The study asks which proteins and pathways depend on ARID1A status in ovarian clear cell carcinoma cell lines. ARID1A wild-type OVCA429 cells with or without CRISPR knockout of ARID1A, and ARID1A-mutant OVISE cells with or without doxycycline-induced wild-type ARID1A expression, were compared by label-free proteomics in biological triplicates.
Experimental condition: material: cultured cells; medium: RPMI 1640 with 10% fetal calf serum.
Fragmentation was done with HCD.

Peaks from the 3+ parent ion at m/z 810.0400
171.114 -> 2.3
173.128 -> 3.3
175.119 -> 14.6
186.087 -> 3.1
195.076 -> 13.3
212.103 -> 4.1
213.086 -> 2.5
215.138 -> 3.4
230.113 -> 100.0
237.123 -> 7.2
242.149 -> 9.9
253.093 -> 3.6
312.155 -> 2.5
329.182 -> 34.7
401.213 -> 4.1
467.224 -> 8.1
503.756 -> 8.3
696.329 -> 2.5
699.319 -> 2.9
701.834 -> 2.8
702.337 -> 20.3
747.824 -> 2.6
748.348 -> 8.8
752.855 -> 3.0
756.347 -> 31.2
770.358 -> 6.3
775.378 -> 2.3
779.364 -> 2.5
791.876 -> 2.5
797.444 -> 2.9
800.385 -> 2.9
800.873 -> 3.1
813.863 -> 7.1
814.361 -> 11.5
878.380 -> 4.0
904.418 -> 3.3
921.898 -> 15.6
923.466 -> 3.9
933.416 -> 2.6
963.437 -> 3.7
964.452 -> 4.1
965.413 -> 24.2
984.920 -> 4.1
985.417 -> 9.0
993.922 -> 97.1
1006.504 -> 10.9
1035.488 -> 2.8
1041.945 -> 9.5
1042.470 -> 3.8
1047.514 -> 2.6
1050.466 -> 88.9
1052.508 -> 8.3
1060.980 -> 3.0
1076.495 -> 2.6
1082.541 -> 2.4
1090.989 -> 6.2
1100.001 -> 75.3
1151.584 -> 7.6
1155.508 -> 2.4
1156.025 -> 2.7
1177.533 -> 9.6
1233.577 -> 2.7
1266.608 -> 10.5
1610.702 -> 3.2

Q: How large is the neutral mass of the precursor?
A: Subtract 1.00728 from the m/z and multiply the result by 3: 2427.098 Da.

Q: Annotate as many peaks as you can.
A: 175.119 -> y(1)+ +R, 401.213 -> y(3)+ +PE, 1006.504 -> y(8)+, 503.756 -> y(8)++, 699.319 -> y(11)++ +FED, 756.347 -> y(12)++ +N, 813.863 -> y(13)++ +D, 878.380 -> y(14)++ +E, 921.898 -> y(15)++ +S, 965.413 -> y(16)++ +S, 993.922 -> y(17)++ +G, 1050.466 -> y(18)++ +L, 1100.001 -> y(19)++ +V, 230.113 -> b(2)+ +TQ, 329.182 -> b(3)+ +V, 984.920 -> y(17)-H2O++, 985.417 -> y(17)-NH3++, 1041.945 -> y(18)-NH3++, 1090.989 -> y(19)-H2O++, 1155.508 -> y(20)-NH3++, 212.103 -> b(2)-H2O+, 213.086 -> b(2)-NH3+, 312.155 -> b(3)-NH3+, 171.114 -> internal LG, 814.361 -> y(13)++ M+1

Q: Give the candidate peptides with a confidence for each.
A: TQVLGSSEDNFEDSSQFRPER
ID confidence: 99%